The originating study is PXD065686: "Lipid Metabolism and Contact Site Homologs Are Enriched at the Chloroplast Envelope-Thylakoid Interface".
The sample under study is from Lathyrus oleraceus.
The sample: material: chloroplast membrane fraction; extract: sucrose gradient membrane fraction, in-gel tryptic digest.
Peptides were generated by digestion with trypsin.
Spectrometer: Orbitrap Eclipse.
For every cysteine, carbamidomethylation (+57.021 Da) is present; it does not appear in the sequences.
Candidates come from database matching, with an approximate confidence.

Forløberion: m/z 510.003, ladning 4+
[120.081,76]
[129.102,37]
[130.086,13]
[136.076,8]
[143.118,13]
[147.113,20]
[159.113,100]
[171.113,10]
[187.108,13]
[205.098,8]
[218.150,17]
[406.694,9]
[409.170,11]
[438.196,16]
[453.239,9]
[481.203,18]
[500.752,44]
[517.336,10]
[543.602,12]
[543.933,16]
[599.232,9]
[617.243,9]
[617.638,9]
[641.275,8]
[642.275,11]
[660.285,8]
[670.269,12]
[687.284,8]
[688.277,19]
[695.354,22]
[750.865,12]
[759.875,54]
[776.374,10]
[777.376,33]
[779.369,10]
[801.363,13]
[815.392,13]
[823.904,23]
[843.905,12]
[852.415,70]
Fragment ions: y1 +K = 147.113, y4 +KLE = 517.336, y12^2+ = 695.354, y13^2+ +E = 759.875, y14^2+ +Q = 823.904, y15^2+ +G = 852.415, y16^3+ +F = 617.638, b2 +SV = 187.108, y1-18 = 129.102, y1-17 = 130.086, y9-18^2+ = 500.752, y13-18^2+ = 750.865, y14-17^2+ = 815.392, y15-17^2+ = 843.905, a2 = 159.113, int. FG = 205.098, immonium F = 120.081
Plausible peptides:
1. SVFGQENTREDAADKLEK (90%)
Modifications: none
Molecular formula: C85H137N25O33
Intensity explained: 65%
Bond coverage: 7 of 17
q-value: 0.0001
Source protein: ArsA/GET3 Anion-transporting ATPase-like domain-containing protein (KIW84_064933, A0A9D4WDL9)
Species: Pisum sativum
Neutral mass: 2035.983 Da